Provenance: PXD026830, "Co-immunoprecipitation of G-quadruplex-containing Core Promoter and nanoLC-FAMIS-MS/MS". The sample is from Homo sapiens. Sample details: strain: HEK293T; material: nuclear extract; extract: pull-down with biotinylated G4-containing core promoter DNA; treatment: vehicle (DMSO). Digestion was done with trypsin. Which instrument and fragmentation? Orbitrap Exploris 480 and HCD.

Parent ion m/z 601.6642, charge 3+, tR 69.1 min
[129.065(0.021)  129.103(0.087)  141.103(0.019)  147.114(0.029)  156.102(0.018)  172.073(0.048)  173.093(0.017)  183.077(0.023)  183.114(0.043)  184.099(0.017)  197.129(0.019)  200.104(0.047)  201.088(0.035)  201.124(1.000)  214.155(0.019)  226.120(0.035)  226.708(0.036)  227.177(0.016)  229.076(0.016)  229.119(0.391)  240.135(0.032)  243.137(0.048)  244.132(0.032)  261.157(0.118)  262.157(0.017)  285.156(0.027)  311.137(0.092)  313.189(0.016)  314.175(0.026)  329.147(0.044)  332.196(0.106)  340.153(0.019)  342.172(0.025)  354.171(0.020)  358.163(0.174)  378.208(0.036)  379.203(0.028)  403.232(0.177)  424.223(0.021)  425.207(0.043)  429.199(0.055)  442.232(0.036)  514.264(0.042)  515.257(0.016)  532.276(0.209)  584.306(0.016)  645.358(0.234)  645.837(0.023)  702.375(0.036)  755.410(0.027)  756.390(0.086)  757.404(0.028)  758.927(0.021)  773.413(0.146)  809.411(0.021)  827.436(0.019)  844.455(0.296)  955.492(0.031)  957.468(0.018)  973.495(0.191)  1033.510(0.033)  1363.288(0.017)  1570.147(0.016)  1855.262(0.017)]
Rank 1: QQKEIIEQGIDLFNK (confidence 80%)
Precursor neutral mass: 1801.971 Da
Fragment matches: 645.358 = y11++, 532.276 = y9++, 261.157 = y2, 129.103 = y1-H2O, 514.264 = b4, 244.132 = y2-NH3, 147.114 = y1, 314.175 = b5++
Further peaks fit a co-eluting peptide: DLEAQIEAANK [z=2] - 229.119 = b2, 332.196 = y3, 358.163 = b3, 403.232 = y4, 429.199 = b4, 773.413 = y7, 844.455 = y8, 973.495 = y9